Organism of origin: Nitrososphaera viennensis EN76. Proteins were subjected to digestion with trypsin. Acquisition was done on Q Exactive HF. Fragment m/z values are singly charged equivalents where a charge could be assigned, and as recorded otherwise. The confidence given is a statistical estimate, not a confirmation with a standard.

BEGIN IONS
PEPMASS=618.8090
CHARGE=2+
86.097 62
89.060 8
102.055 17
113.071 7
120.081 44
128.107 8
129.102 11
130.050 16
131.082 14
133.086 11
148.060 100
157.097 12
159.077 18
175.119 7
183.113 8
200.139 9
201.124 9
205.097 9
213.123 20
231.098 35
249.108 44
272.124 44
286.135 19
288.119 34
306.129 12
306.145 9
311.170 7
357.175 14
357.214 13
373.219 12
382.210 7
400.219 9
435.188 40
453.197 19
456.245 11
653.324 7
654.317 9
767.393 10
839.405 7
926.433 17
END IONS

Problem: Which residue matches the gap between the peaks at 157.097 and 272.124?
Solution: A gap of 115.027 fits aspartate (D), residue mass 115.027.

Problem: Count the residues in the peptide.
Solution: The peptide has 12 residues.

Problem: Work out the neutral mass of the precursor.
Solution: Applying (m/z − 1.00728) × 2 yields 1235.603 Da.

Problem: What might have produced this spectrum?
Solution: VGDLANTIFGTE
How sure: firm

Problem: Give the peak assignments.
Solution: 148.06 [y1] | 86.10 [immonium L/I] | 272.12 [b3] | 120.08 [immonium F] | 249.11 [y2] | 435.19 [y4-H2O] | 231.10 [y2-H2O] | 288.12 [y3-H2O] | 453.20 [y4] | 159.08 [internal GT] | 102.06 [immonium E] | 130.05 [y1-H2O] | 131.08 [internal GT-CO] | 357.18 [internal GDLA] | 157.10 [b2] | 306.13 [y3] | 456.25 [b5] | 129.10 [a2] | 767.39 [b8-NH3] | 306.15 [internal FGT] | 205.10 [internal FG] | 400.22 [internal LANT] | 653.32 [b7-H2O]

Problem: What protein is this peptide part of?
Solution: Uncharacterized protein (NVIE_016740, A0A060HS03), residues 793 to 804.

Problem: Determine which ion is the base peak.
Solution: m/z 148.060 is identified as y1, representing the last residue (E), charge 1+.